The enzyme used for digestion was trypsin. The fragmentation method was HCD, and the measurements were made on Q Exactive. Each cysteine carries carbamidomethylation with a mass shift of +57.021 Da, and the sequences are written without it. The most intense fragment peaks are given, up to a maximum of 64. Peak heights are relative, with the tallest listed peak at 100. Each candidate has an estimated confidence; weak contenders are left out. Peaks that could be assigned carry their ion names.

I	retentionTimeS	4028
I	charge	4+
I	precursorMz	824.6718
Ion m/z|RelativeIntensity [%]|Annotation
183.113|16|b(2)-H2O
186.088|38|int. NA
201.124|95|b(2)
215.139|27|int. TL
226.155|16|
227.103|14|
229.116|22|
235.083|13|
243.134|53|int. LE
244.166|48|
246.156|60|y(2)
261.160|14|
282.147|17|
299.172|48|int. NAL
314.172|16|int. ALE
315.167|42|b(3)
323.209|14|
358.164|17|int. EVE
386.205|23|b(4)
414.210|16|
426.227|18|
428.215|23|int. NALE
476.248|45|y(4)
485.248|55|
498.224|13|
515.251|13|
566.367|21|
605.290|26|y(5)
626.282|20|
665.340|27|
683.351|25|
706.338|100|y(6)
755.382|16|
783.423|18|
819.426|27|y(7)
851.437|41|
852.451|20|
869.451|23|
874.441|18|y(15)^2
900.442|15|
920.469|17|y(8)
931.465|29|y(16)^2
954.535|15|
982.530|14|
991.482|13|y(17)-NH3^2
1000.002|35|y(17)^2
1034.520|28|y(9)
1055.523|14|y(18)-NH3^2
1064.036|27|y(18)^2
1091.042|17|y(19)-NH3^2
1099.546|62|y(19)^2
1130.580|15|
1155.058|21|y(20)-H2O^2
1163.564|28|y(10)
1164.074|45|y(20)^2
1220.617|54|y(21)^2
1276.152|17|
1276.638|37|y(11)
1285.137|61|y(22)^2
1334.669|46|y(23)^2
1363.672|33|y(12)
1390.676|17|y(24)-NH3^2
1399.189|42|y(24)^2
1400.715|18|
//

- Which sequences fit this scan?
  TVNALEVELQ(+0.98)AQHNLRDSLENTLTETEAR
Probability correct: 0.95
Close rivals: none close

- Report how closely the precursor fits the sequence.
  That is an error of +7.7 ppm, since the calculated m/z is 824.6655.